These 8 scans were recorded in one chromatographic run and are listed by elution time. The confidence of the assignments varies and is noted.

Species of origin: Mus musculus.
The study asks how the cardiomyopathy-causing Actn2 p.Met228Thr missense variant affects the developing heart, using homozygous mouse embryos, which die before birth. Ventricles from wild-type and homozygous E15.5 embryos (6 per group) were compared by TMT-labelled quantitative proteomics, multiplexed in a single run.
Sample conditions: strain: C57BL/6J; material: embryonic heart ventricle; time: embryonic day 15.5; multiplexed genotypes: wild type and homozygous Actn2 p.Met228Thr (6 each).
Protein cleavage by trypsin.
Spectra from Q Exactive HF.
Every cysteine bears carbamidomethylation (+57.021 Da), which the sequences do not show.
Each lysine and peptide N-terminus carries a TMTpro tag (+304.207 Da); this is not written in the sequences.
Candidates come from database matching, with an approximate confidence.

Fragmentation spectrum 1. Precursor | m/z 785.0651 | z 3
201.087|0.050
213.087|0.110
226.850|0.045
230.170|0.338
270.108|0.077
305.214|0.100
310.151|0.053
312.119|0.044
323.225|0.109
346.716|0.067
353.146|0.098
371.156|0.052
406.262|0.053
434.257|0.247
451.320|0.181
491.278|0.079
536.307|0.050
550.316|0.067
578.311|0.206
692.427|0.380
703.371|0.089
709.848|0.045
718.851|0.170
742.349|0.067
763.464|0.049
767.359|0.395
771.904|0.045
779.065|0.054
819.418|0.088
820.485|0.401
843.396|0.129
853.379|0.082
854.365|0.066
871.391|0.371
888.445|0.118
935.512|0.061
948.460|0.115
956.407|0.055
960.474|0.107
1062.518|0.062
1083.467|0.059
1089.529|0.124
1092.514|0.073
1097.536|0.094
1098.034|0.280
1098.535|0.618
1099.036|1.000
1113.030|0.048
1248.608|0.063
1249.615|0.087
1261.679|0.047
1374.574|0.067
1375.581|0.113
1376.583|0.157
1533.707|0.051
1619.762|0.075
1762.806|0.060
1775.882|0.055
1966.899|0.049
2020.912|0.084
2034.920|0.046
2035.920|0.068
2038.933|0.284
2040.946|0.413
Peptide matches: {"EGSP[Oxidation]GAEGSP[Oxidation]GRDGAP[Oxidation]GAK": "likely"}
Fragment assignments: cleaved tag 305.214 | y4(2+) 346.716 | int(P[Oxidation]GAE) 371.156 | a1 406.262 | b1 434.257 | y1 451.320 | b2 491.278 | a3 550.316 | b3 578.311 | y4 692.427 | y12(2+) 703.371 | b12(2+) 709.848 | y5 763.464 | b13(2+) 767.359 | parent-H2O(3+) 779.065 | b6 819.418 | y6 820.485 | y16(2+) 888.445 | y7 935.512 | b7 948.460 | y18(2+) 960.474 | b9 1092.514 | y10 1261.679 | b13 1533.707 | y16 1775.882

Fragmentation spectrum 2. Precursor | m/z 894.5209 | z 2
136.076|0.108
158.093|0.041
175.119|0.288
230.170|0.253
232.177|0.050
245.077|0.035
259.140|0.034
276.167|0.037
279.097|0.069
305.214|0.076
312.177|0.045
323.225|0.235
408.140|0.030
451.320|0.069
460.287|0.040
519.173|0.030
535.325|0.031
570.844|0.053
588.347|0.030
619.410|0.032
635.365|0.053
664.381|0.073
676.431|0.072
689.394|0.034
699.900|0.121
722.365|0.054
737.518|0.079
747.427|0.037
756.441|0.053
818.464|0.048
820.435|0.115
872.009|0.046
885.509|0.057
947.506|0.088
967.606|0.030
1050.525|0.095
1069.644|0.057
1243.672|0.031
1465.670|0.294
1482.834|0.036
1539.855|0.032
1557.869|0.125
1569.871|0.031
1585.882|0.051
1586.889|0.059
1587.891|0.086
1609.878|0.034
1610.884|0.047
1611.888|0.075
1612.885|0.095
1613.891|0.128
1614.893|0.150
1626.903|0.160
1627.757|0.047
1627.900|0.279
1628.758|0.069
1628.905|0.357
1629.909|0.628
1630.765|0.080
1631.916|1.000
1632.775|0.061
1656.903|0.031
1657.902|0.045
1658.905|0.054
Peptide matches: {"KTEMTQAITR with an M+1 precursor": "near certain"}
Share of listed intensity explained: 18%
Fragment assignments: y1-NH3 158.093 | y1 175.119 | y2-NH3 259.140 | y2 276.167 | cleaved tag 305.214 | y4 460.287 | y5 588.347 | b6(2+) 664.381 | y6 689.394 | b7(2+) 699.900 | b1 737.518 | b8(2+) 756.441 | y7 820.435 | parent-NH3(2+) 885.509 | b3 967.606 | y9 1050.525

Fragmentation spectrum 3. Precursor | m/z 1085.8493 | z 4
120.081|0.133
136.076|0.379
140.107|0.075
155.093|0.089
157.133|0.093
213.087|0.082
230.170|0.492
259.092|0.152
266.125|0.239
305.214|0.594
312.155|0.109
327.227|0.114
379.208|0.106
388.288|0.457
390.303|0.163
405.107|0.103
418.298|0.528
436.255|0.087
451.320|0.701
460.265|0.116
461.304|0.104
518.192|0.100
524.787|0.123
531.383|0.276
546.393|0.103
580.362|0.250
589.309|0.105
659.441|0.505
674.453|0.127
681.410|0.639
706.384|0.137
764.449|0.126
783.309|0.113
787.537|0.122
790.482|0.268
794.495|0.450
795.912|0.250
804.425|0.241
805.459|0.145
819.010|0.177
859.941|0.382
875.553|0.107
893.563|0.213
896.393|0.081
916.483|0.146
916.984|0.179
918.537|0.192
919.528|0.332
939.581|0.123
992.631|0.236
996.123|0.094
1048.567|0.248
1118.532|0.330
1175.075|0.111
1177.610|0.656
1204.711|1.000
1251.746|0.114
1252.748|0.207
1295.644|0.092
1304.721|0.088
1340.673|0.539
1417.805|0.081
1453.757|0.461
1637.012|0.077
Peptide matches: {"ILQMEEEYIHQLCEDIIQLKPDVVITEK with an M+1 precursor": "near certain"}
Share of listed intensity explained: 77%
Fragment assignments: Imm-Y 136.076 | int(PD) 213.087 | int(EE) 259.092 | int(HQ) 266.125 | cleaved tag 305.214 | int(PDV) 312.155 | int(IHQ) 379.208 | a1 390.303 | int(CED) 405.107 | b1 418.298 | y1 451.320 | int(QMEE) 518.192 | b2 531.383 | int(LK) 546.393 | y2 580.362 | b3 659.441 | int(QLK) 674.453 | y3 681.410 | int(IQLK) 787.537 | b4 790.482 | y4 794.495 | b10(2+) 795.912 | y9(2+) 819.010 | b11(2+) 859.941 | y10(2+) 875.553 | y5 893.563 | b12(2+) 916.483 | b12(2+) M+1 916.984 | b5 919.528 | y11(2+) 939.581 | y6 992.631 | y12(2+) 996.123 | b6 1048.567 | b15(2+) 1118.532 | b16(2+) 1175.075 | b7 1177.610 | y8 1204.711 | b18(2+) 1295.644 | b8 1340.673 | b9 1453.757 | y9 1637.012

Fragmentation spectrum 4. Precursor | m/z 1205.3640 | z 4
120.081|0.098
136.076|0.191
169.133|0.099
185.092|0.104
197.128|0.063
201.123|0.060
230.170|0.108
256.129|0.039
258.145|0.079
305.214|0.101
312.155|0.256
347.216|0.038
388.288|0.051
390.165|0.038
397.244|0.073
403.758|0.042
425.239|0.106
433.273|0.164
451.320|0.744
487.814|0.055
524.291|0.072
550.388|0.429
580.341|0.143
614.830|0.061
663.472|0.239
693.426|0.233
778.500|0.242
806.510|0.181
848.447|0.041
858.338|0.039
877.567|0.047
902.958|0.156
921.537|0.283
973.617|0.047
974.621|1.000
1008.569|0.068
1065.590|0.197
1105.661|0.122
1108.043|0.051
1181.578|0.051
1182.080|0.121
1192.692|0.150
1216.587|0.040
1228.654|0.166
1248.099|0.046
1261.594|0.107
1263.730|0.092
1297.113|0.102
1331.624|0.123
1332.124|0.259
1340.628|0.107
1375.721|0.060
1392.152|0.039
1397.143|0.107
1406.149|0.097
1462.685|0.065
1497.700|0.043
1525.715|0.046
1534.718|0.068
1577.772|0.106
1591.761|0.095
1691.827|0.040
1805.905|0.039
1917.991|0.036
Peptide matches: {"QFLLDSGYFSDNILCHFCASMISGLVTTAASMPVDIVK with an M+2 precursor": "near certain"}
Share of listed intensity explained: 86%
Fragment assignments: Imm-F 120.081 | Imm-Y 136.076 | int(PV-CO) 169.133 | int(PV) 197.128 | int(IS) 201.123 | int(ISG) 258.145 | cleaved tag 305.214 | int(PVD) 312.155 | int(PVDI) 425.239 | b1 433.273 | y1 451.320 | y6(2+) 487.814 | y2 550.388 | b2 580.341 | y3 663.472 | b3 693.426 | y4 778.500 | b4 806.510 | y5 877.567 | b5 921.537 | y6 974.621 | b6 1008.569 | b7 1065.590 | y7 1105.661 | b16(2+) 1108.043 | b17(2+) 1181.578 | b17(2+) M+1 1182.080 | y8 1192.692 | b8 1228.654 | b18(2+) 1261.594 | y9 1263.730 | b19(2+) 1297.113 | b20-H2O(2+) 1331.624 | b20-NH3(2+) 1332.124 | b20(2+) 1340.628 | b9 1375.721 | b21-H2O(2+) 1397.143 | b21(2+) 1406.149 | b22(2+) 1462.685 | b23-NH3(2+) 1497.700 | b24-H2O(2+) 1525.715 | b24(2+) 1534.718 | b11 1577.772 | b12 1691.827 | b14 1917.991

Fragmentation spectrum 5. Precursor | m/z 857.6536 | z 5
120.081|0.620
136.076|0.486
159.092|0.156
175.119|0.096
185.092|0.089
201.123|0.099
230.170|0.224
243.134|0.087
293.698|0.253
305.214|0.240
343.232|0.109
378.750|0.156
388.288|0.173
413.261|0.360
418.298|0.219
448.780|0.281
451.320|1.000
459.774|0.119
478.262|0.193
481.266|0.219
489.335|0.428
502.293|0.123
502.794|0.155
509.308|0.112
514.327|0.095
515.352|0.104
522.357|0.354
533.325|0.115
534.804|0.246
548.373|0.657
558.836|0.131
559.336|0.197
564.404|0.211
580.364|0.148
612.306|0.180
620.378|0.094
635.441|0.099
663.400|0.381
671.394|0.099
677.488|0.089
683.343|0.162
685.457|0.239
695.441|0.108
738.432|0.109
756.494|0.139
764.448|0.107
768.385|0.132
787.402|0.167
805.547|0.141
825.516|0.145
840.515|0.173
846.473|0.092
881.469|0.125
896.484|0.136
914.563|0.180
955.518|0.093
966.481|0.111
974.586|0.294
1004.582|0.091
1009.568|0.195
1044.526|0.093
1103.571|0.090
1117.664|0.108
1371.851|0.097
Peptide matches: {"IAPVASALETTFDVVAAFSGVDLEGGTCSHPLTPDK with an M+3 precursor": "very likely"}
Share of listed intensity explained: 33%
Fragment assignments: Imm-F 120.081 | cleaved tag 305.214 | b1 418.298 | y1 451.320 | b2 489.335 | y3 663.400 | b4 685.457 | b5 756.494 | y4 764.448 | y12(2+) 787.402 | b6-H2O 825.516 | b7 914.563 | y6 974.586

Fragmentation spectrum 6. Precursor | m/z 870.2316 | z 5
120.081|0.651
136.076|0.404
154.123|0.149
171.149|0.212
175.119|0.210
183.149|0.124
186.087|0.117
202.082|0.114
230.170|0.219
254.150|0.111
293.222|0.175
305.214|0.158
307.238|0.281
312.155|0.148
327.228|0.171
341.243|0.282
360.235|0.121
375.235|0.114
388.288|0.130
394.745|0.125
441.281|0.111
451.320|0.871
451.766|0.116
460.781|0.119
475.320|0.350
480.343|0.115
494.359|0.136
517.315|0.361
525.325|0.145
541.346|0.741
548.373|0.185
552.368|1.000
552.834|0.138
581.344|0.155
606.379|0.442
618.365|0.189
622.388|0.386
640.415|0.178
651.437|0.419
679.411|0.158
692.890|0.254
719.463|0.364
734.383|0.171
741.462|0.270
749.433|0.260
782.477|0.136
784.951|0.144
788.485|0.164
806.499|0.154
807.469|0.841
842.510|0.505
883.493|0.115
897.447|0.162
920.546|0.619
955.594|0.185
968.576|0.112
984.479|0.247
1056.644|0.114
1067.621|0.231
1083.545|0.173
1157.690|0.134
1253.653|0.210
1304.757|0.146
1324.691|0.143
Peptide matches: {"GLFGQLFCDFGEEMVLTDSNGEQPLSAMVSMVTK with an M+1 precursor": "toss-up", "GLFGQLFCDFGEEMVLTDSN[Deamidated]GEQPLSAMVSMVTK": "long shot"}
A deamidated peptide is hard to tell from a heavier isotope of the unmodified one.
Fragment assignments for the first candidate: Imm-F 120.081 | cleaved tag 305.214 | y1 451.320 | b2 475.320 | y2 552.368 | b3 622.388 | y3 651.437 | b4 679.411 | y4 782.477 | b5 807.469 | b6 920.546 | y6 968.576 | b7 1067.621

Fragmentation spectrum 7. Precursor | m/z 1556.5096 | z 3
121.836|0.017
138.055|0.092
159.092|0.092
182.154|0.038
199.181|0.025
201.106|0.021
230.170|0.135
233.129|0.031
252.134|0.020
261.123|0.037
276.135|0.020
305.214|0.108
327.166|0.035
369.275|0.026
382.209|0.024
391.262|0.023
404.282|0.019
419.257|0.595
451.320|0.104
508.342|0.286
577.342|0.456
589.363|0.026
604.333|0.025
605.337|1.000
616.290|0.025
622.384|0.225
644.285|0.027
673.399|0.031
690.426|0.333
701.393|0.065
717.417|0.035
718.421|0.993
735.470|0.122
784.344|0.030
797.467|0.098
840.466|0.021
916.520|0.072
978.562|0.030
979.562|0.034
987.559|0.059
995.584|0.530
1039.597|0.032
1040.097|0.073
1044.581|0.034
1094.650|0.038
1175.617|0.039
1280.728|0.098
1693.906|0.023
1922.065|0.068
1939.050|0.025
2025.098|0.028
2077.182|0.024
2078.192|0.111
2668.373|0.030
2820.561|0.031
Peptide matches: {"NWIPTAGMWGTVGAVGLVWATDWRLILDWVPYINGK with an M+3 precursor": "very likely"}
Share of listed intensity explained: 86%
Fragment assignments: Imm-W 159.092 | int(PY-CO) 233.129 | int(PY) 261.123 | cleaved tag 305.214 | int(PTAG) 327.166 | a1 391.262 | b1 419.257 | y1 451.320 | y2 508.342 | a2 577.342 | b2 605.337 | y3 622.384 | int(PTAGMW) 644.285 | a3 690.426 | b3-NH3 701.393 | b3 718.421 | y4 735.470 | b4-H2O 797.467 | b5 916.520 | y6-NH3 978.562 | y6-NH3 M+1 979.562 | b6 987.559 | y6 995.584 | b7 1044.581 | y7 1094.650 | b8 1175.617 | y8 1280.728 | y14 2077.182 | y14 M+1 2078.192

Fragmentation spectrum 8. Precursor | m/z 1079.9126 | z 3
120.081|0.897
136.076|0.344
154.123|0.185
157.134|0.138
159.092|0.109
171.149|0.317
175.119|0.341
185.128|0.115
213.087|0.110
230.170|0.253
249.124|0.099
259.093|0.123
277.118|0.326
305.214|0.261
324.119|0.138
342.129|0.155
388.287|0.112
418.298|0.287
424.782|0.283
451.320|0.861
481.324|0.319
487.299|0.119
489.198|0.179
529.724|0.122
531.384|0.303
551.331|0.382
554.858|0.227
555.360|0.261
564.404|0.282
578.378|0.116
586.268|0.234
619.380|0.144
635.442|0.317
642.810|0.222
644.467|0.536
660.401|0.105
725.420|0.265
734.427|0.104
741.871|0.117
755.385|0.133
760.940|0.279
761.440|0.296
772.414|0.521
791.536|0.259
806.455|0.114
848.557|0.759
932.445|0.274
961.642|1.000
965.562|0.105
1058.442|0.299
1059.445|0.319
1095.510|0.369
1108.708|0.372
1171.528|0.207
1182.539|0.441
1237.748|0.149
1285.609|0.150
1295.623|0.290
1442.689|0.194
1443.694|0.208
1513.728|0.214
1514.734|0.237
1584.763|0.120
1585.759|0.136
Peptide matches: {"ILIFGLFEETALAAFLSYCPGMGAALR with an M+2 precursor": "near certain"}
Share of listed intensity explained: 55%
Fragment assignments: Imm-F 120.081 | Imm-Y 136.076 | int(AL-CO) 157.134 | y1 175.119 | int(AL) 185.128 | int(FE-CO) 249.124 | int(EE) 259.093 | int(FE) 277.118 | cleaved tag 305.214 | b1 418.298 | y5 487.299 | b2 531.384 | b3 644.467 | y8-NH3 755.385 | y8 772.414 | b4 791.536 | b5 848.557 | y9 932.445 | b6 961.642 | y10 1095.510 | b7 1108.708 | y11 1182.539 | b8 1237.748 | y12 1295.623 | y13 1442.689 | y13 M+1 1443.694 | y14 1513.728 | y14 M+1 1514.734 | y15 1584.763 | y15 M+1 1585.759